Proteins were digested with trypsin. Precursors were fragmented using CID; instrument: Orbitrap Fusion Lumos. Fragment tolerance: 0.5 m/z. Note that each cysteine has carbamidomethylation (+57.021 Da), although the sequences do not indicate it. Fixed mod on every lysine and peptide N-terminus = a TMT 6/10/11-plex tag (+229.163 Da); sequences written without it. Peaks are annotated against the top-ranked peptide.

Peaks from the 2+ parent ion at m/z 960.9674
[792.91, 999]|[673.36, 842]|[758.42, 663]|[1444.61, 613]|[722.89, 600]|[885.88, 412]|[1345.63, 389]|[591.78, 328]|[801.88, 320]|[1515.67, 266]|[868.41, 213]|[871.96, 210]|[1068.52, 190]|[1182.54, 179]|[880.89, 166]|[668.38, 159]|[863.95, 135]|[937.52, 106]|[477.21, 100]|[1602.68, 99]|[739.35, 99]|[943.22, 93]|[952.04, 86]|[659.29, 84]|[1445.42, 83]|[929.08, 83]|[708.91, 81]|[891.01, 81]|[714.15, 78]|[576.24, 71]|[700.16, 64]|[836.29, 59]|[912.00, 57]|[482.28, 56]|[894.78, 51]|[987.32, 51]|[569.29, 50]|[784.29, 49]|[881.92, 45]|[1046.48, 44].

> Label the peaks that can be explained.
y4 (477.21); y5 +V (576.24); b2 +DH (482.28); b3 +S (569.29); b4 +V (668.38); b6 +AE (868.41); b8 +SL (1068.52); b9(2+) +N (591.78); b10 +Y (1345.63); b10(2+) (673.36); b11 +V (1444.61); b11(2+) (722.89); b12 +A (1515.67); b12(2+) (758.42); b13 +S (1602.68); b13(2+) (801.88); y7-NH3 (836.29); b7-H2O (937.52); y6 or b5 (739.35); y10 or b9 (1182.54); p-H2O(2+) (952.04); b11+i (1445.42)

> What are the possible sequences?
{"DHSVAESLNYVASWN": "99%"}

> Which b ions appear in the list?
b2, b3, b4, b6, b8, b9, b10, b11, b12 and b13.

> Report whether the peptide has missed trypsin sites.
Missed sites: 0.

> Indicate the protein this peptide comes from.
Delta(3,5)-Delta(2,4)-dienoyl-CoA isomerase, mitochondrial (ECH1, Q13011), residues 284 to 298.